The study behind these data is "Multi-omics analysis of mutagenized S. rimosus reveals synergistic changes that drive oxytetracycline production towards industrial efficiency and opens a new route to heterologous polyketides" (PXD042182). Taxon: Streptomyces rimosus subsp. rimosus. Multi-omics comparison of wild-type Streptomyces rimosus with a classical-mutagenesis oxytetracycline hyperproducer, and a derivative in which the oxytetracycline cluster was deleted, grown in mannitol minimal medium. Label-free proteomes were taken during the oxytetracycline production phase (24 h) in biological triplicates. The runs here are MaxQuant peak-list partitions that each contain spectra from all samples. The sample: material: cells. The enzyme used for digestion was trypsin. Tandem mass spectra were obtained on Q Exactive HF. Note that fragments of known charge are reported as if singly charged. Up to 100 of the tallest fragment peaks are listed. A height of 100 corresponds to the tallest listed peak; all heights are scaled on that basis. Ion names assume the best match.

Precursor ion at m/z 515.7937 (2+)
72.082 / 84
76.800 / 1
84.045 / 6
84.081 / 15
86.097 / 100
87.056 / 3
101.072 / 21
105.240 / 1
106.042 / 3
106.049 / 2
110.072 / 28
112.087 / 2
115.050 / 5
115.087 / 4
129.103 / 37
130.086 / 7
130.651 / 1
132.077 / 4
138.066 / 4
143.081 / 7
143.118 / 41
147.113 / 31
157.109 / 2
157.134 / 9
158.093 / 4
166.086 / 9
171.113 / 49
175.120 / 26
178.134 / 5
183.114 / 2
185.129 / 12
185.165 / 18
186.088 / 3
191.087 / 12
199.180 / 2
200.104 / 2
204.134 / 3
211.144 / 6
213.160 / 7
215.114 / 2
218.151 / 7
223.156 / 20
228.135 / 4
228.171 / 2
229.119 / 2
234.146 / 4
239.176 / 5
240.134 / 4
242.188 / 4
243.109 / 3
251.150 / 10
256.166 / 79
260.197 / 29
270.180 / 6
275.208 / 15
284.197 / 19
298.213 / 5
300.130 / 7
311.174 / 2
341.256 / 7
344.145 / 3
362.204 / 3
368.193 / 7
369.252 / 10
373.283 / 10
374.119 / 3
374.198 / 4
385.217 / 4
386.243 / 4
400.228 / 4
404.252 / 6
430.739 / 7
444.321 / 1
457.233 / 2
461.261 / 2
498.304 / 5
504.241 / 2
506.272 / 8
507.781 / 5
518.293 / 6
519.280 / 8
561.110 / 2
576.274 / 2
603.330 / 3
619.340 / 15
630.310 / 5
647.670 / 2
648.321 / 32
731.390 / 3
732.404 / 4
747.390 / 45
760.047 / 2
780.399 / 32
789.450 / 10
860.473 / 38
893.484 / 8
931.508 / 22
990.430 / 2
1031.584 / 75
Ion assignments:
147.113,y1
275.208,y2
404.252,y3
519.280,y4
648.321,y5
747.390,y6
374.198,y6(2+)
860.473,y7
430.739,y7(2+)
931.508,y8
171.113,b2
284.197,b3
129.103,y1-18
130.086,y1-17
386.243,y3-18
630.310,y5-18
143.118,a2
157.134,AL-28 internal
185.129,AL internal
185.165,LV-28 internal
213.160,LV internal
229.119,VE internal
344.145,VED internal
374.119,EDE internal
457.233,LVED internal
72.082,imm V
84.045,imm E-18
84.081,imm K-17
86.097,imm L/I
ID: VALVEDEKK
Confidence: 0.99
Alternative assignments: none
PTMs: none
Theoretical neutral mass: 1029.5706 Da
Precursor mass error: +2.2 ppm
Bonds covered: 8 of 8
From protein: Serine-protein kinase RsbW (rsbW2, A0ABY3Z1J7)
Taxon: Streptomyces rimosus
Observed mass: 1029.573 Da